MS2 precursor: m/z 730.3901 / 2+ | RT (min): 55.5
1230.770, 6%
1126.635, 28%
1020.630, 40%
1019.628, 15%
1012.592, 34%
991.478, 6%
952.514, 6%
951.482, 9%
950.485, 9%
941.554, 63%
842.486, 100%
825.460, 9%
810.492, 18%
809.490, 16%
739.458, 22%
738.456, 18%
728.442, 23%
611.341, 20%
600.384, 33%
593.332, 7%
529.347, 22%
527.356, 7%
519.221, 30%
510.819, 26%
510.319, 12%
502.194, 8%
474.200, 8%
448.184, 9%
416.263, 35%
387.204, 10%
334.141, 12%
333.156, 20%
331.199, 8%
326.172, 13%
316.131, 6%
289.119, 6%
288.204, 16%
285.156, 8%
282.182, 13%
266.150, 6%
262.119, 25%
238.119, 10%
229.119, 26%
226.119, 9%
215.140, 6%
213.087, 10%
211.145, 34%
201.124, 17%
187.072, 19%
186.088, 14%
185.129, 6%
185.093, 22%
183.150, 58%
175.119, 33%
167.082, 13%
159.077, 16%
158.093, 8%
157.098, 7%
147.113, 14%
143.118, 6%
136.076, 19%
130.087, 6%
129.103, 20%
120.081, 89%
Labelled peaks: y7 at 842.49, Imm-F at 120.08, y8 at 941.55, y3 at 416.26, y9 at 1012.59, y5 at 600.38, y1 at 175.12, b5 at 519.22, y10 at 1126.64, FN internal at 262.12, y6 at 728.44, y4 at 529.35, AFN internal at 333.16, b2 at 187.07, y2 at 288.20, a2 at 159.08, NA internal at 186.09, b3 at 334.14, y7-NH3 at 825.46, b4 at 448.18, b5-NH3 at 502.19, NAV internal at 285.16, y1-NH3 at 158.09, AI internal at 185.13, b3-H2O at 316.13
Interpretation: DAFNAVNQAIQIR
Estimated confidence: near certain
Lower-ranked matches: nothing close
Modified residues: none
Molecular formula: C63H102N20O20
Monoisotopic mass: 1458.7579 Da
Bonds covered: 11 of 12
Precursor neutral mass: 1458.766 Da
Order taken from the database: D1-A2

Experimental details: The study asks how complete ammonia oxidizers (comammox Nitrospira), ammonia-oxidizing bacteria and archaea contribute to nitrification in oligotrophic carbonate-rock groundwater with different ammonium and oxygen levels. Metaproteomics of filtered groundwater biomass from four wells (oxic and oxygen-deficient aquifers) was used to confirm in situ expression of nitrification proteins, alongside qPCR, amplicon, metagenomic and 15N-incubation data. Experimental condition: material: groundwater filter biomass (0.2 µm); setting: karstic carbonate rock aquifer groundwater; extract: phenol-chloroform protein extract, in-gel tryptic digest. The peptides come from proteins digested with trypsin. Instrument and fragmentation method: Q Exactive HF, HCD.